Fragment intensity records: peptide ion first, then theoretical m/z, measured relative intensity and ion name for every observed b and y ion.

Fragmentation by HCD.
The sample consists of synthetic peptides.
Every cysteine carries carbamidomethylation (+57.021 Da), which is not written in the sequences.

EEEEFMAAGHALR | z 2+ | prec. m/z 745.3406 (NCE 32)
175.12;16.9[y1] 259.09;61.6[b2] 288.20;8.0[y2]
312.68;1.1[y6(2+)] 348.20;2.6[y7(2+)] 359.24;15.2[y3]
388.14;21.6[b3] 413.72;5.2[y8(2+)] 487.26;7.3[y9(2+)]
496.30;12.3[y4] 517.18;14.1[b4] 551.78;3.7[y10(2+)]
553.32;47.7[y5] 624.36;62.1[y6] 664.25;2.8[b5]
680.82;1.4[y12(2+)] 695.39;100.0[y7] 795.29;1.0[b6]
826.44;84.0[y8] 866.32;1.9[b7] 973.50;62.8[y9]
1102.55;28.0[y10] 1131.44;1.1[b10] 1231.59;15.5[y11]

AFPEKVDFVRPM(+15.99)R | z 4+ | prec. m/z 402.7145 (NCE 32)
175.12;57.4[y1] 219.11;44.2[b2] 337.69;8.5[y5(2+)]
388.55;5.1[y9(3+)] 411.23;55.2[y6(2+)] 419.21;11.6[y3]
431.56;4.8[y10(3+)] 463.92;78.3[y11(3+)] 468.74;29.1[y7(2+)]
518.27;63.6[y8(2+)] 582.32;100.0[y9(2+)] 595.32;9.9[b10(2+)]
646.84;94.5[y10(2+)]

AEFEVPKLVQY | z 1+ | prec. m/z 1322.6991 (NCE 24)
477.20;2.4[b4] 576.27;9.7[b5] 673.32;2.1[b6]
747.44;100.0[y6] 801.41;3.2[b7] 846.51;11.9[y7]
914.50;37.5[b8] 975.55;3.3[y8] 1013.57;62.5[b9]
1122.62;11.4[y9] 1141.63;29.1[b10]

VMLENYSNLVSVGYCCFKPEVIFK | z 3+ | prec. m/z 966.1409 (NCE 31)
147.11;21.1[y1] 231.12;100.0[b2] 294.18;34.9[y2]
344.20;19.8[b3] 407.27;12.6[y3] 732.43;46.5[y6]
774.37;34.0[y12(2+)] 823.91;8.3[y13(2+)] 867.42;59.0[y14(2+)]
916.96;46.5[y15(2+)] 973.50;11.6[y16(2+)] 1074.04;23.5[y18(2+)]
1155.57;13.2[y19(2+)] 1212.59;14.4[y20(2+)] 1327.65;17.8[y10]
1333.65;17.5[y22(2+)] 1490.72;9.0[y11] 1547.74;39.9[y12]
1733.84;21.6[y14]

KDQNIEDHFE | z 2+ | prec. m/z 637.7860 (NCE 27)
148.06;8.1[y1] 244.13;9.9[b2] 295.13;45.4[y2]
372.19;3.2[b3] 432.19;19.6[y3] 486.23;2.1[b4]
490.73;100.0[b8(2+)] 547.21;16.4[y4] 564.26;48.5[b9(2+)]
599.31;8.9[b5] 676.26;20.2[y5] 728.36;11.8[b6]
789.34;8.4[y6] 843.38;34.5[b7] 903.38;12.0[y7]
980.44;38.7[b8] 1031.44;7.6[y8] 1146.47;31.4[y9]

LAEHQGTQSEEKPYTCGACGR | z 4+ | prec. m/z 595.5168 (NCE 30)
185.13;20.7[b2] 232.14;5.9[y2] 369.18;9.4[b7(2+)]
392.17;26.0[y3] 451.23;8.7[b4] 463.21;17.4[y4]
476.73;8.7[b9(2+)] 520.23;71.0[y5] 521.22;25.6[y9(2+)]
585.26;17.1[y10(2+)] 649.78;29.1[y11(2+)] 680.26;43.9[y6]
714.31;22.3[y12(2+)] 732.31;31.1[y19(3+)] 737.36;33.4[b7]
755.99;38.8[y20(3+)] 757.82;100.0[y13(2+)] 781.31;12.9[y7]
821.85;12.1[y14(2+)] 850.40;9.8[b15(2+)] 1041.42;70.1[y9]

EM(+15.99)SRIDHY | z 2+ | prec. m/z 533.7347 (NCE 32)
182.08;35.3[y1] 277.09;5.7[b2] 319.14;49.9[y2]
352.18;3.3[y5(2+)] 374.67;3.8[b6(2+)] 395.70;4.4[y6(2+)]
443.20;65.2[b7(2+)] 469.21;9.8[y7(2+)] 520.22;9.2[b4]
547.25;9.3[y4] 633.30;4.2[b5] 703.35;6.8[y5]
748.33;100.0[b6] 790.38;30.1[y6] 885.39;26.1[b7]
937.42;2.5[y7]

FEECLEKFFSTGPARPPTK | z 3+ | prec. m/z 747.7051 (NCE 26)
147.11;22.5[y1] 277.12;22.4[b2] 383.73;62.9[y7(2+)]
406.16;14.8[b3] 412.24;46.1[y8(2+)] 442.27;29.4[y4]
462.77;41.3[y9(2+)] 506.28;35.4[y10(2+)] 542.24;8.2[b8(2+)]
566.19;7.2[b4] 579.82;17.0[y11(2+)] 598.37;7.4[y5]
653.35;13.8[y12(2+)] 659.29;7.5[b10(2+)] 669.40;9.9[y6]
679.28;8.5[b5] 717.40;26.9[y13(2+)] 766.46;100.0[y7]
781.92;31.5[y14(2+)] 808.32;7.2[b6] 823.48;80.3[y8]
838.46;27.0[y15(2+)] 900.42;23.8[b15(2+)] 918.48;51.2[y16(2+)]
924.53;28.0[y9] 983.00;54.4[y17(2+)] 1011.56;29.2[y10]
1048.00;10.4[b18(2+)] 1083.48;20.3[b8]

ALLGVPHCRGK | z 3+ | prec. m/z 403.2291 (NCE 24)
147.11;0.2[y1] 185.13;14.0[b2] 204.13;0.2[y2]
298.21;1.0[b3] 329.17;1.4[y5(2+)] 355.23;0.2[b4]
360.24;0.3[y3] 377.69;42.3[y6(2+)] 427.23;2.9[y7(2+)]
455.74;28.3[y8(2+)] 512.28;100.0[y9(2+)] 520.27;2.2[y4]
568.82;6.2[y10(2+)] 657.32;1.8[y5] 754.38;12.3[y6]
853.45;0.1[y7] 910.47;0.5[y8]

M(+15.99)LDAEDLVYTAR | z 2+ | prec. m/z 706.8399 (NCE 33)
175.12;16.6[y1] 246.16;9.7[y2] 261.13;49.7[b2]
347.20;20.6[y3] 376.15;42.8[b3] 447.19;10.6[b4]
510.27;54.2[y4] 576.23;3.3[b5] 609.34;36.8[y5]
691.26;5.3[b6] 722.42;54.7[y6] 804.34;1.8[b7]
837.45;58.0[y7] 966.49;46.9[y8] 1037.53;67.7[y9]
1152.55;100.0[y10] 1265.64;12.9[y11]

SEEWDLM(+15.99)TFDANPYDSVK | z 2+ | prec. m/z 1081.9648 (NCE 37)
147.11;16.7[y1] 217.08;77.1[b2] 246.18;6.0[y2]
333.21;26.7[y3] 346.12;41.7[b3] 448.24;24.8[y4]
532.20;9.9[b4] 611.30;6.2[y5] 647.23;12.2[b5]
708.36;100.0[y6] 760.31;5.4[b6] 822.40;16.8[y7]
893.44;15.8[y8] 907.35;1.5[b7] 1008.46;15.2[y9]
1155.53;11.2[y10] 1256.58;11.6[y11] 1403.61;2.8[y12]

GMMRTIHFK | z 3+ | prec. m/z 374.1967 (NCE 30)
147.11;38.1[y1] 189.07;8.5[b2] 216.12;11.5[y3(2+)]
238.61;1.0[b4(2+)] 294.18;55.2[y2] 401.24;8.2[y6(2+)]
414.20;3.3[b7(2+)] 431.24;20.9[y3] 466.76;100.0[y7(2+)]
476.21;6.4[b4] 532.28;14.1[y8(2+)] 544.32;3.4[y4]
577.26;11.8[b5] 645.37;4.1[y5] 690.34;11.2[b6]

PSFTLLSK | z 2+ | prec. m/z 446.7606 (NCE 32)
147.11;47.5[y1] 234.14;100.0[y2] 347.23;82.3[y3]
433.21;16.2[b4] 460.31;27.3[y4] 546.29;16.1[b5]
659.38;3.9[b6]

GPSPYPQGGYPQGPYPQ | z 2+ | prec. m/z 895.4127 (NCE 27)
147.08;7.8[y1] 155.08;1.8[b2] 242.11;2.1[b3]
244.13;100.0[y2] 339.17;1.5[b4] 407.19;3.2[y3]
502.23;10.8[b5] 504.25;4.1[y4] 561.27;9.7[y5]
599.28;0.6[b6] 689.33;0.9[y6] 727.34;5.2[b7]
784.36;2.7[b8] 786.38;29.5[y7] 841.38;2.6[b9]
949.44;2.3[y8] 1004.45;18.6[b10] 1006.46;1.1[y9]
1063.48;2.0[y10] 1101.50;1.2[b11] 1191.54;0.5[y11]
1229.56;8.8[b12] 1286.58;6.4[b13] 1288.60;12.2[y12]
1383.63;1.1[b14] 1546.70;25.5[b15] 1548.71;0.6[y14]